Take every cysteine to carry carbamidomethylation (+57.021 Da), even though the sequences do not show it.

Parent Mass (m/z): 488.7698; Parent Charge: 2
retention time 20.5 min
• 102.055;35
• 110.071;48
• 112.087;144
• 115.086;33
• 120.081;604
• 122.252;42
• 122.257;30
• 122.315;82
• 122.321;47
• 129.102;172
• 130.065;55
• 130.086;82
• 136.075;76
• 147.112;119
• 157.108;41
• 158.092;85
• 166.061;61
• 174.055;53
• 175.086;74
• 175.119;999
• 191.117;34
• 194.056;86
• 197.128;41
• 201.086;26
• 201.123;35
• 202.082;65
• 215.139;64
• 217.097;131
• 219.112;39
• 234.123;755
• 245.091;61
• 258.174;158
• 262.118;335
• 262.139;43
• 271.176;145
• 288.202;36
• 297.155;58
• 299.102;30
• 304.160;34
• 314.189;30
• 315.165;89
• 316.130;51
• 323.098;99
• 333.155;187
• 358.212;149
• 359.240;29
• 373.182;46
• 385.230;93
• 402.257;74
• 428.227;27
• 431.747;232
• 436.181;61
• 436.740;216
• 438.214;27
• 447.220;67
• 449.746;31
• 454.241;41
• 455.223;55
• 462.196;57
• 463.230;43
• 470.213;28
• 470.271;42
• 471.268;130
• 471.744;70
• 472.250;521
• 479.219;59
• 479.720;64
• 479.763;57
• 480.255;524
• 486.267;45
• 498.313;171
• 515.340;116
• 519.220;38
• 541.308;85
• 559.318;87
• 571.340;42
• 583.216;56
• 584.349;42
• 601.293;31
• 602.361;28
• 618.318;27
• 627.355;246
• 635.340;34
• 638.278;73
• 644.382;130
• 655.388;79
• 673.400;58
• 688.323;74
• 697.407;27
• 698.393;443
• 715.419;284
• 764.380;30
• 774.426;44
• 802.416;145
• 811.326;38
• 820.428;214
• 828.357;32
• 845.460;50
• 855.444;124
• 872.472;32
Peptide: NFAELARR - 0.99
Mods: none
Formula: C42H69N15O12
Calculated monoisotopic mass: 975.5250 Da
Intensity explained: 58%
From protein: Peptidyl-prolyl cis-trans isomerase-like 1 (PPIL1, Q9Y3C6)
Neutral mass: 975.525 Da
Order taken from the database: A6-R7
Fragment assignments:
102.055  imm. E
112.087  imm. R-NH3
120.081  imm. F
157.108  y1-H2O+
158.092  y1-NH3+
175.119  y1+
191.117  int. FA-CO
201.086  int. AE
219.112  int. FA
234.123  a2+
245.091  b2-NH3+
258.174  y4++
262.118  b2+
314.189  y2-NH3+
316.130  b3-NH3+
333.155  b3+
358.212  y6++
385.230  y3-NH3+
402.257  y3+
431.747  y7++
462.196  b4+
470.271  int. ELAR
479.763  p-H2O++
480.255  p-NH3++
498.313  y4-NH3+
515.340  y4+
627.355  y5-NH3+
644.382  y5+
697.407  y6-H2O+
698.393  y6-NH3+
715.419  y6+
774.426  a7+
802.416  b7+
845.460  y7-NH3+

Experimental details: The origin of the sample is Homo sapiens. Sample conditions: material: right atrium biopsy; clinical group: mitral valve regurgitation; fraction: 2. Digestion enzyme: trypsin. Acquisition details: instrument Q Exactive, fragmentation HCD.